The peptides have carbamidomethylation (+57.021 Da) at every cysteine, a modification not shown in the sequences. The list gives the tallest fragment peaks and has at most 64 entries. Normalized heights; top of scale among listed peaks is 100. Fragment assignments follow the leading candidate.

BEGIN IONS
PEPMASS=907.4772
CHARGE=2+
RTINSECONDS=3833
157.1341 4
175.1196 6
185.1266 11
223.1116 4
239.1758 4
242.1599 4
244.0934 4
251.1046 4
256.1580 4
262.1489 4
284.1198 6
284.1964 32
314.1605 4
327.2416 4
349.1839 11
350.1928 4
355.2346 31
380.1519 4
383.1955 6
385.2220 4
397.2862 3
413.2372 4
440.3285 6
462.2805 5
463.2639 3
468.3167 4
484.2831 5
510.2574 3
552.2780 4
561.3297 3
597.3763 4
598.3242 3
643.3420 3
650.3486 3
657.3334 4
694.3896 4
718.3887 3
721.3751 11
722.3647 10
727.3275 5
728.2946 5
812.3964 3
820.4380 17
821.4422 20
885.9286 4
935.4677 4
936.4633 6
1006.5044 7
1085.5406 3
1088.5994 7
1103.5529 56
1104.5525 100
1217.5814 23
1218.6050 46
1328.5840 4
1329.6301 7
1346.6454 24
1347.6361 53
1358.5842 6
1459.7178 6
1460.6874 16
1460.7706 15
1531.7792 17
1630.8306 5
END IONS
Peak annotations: 175.1196 = y1 +R; 262.1489 = y2 +S; 349.1839 = y3 +S; 561.3297 = y5 +VI; 721.3751 = y6 +C; 820.4380 = y7 +V; 935.4677 = y8 +D; 1006.5044 = y9 +A; 1103.5529 = y10 +P; 552.2780 = y10++; 1217.5814 = y11 +N; 1346.6454 = y12 +E; 1459.7178 = y13 +I; 185.1266 = b2 +AI; 284.1964 = b3 +V; 355.2346 = b4 +A; 468.3167 = b5 +I; 1085.5406 = y10-H2O; 1329.6301 = y12-NH3; 694.3896 = b7-NH3; 157.1341 = a2; 327.2416 = a4; 383.1955 = int(PADV); 413.2372 = int(VAIE)
Top candidate: AIVAIENPADVCVISSR, probability 0.99
Modified residues: only the fixed ones
Error: -0.3 ppm
Share of listed intensity explained: 41%
Backbone bonds with an ion: 14 of 16
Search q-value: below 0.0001
Precursor neutral mass: 1812.940 Da

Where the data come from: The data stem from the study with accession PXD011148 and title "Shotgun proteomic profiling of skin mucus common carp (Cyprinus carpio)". The sample comes from Cyprinus carpio. Sample details: material: skin mucus; treatment: Ichthyophthirius multifiliis exposure by cohabitation; time: 9 days post-exposure; group: exposed 9 days. Cleavage enzyme: trypsin. Spectrometer: TripleTOF 5600.